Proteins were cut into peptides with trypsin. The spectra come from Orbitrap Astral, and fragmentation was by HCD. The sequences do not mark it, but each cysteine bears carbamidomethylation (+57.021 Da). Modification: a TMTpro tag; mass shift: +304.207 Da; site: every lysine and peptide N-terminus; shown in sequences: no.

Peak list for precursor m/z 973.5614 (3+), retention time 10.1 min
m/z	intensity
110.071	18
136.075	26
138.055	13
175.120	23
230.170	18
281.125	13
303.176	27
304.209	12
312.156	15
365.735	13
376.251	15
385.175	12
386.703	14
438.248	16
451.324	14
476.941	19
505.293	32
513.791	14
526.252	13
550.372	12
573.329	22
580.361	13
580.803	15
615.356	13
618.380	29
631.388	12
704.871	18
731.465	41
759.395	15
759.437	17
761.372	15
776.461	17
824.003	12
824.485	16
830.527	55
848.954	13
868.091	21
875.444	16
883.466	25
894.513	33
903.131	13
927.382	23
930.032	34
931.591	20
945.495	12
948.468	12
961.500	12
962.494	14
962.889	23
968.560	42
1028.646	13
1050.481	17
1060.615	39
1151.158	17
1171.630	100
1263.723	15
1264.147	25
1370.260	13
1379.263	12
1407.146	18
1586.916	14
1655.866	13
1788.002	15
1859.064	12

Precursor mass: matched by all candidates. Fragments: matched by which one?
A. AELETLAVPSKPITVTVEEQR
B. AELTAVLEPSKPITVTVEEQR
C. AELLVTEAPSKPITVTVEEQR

C
Matching b and y ions: 11 for A, 11 for B and 17 for C.

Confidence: 0.99
Identified fragments: y1 175.120, y2 303.176, b1 376.251, int EAPS 385.175, b2 505.293, b3 618.380, b4 731.465, y6 761.372, b5 830.527, y13++ 894.513, y14++ 930.032, b6 931.591, y8 961.500, b7 1060.615, y18++ 1151.158, y10 1171.630, y20-NH3++ 1263.723, y11-NH3 1586.916, y13 1788.002, y14 1859.064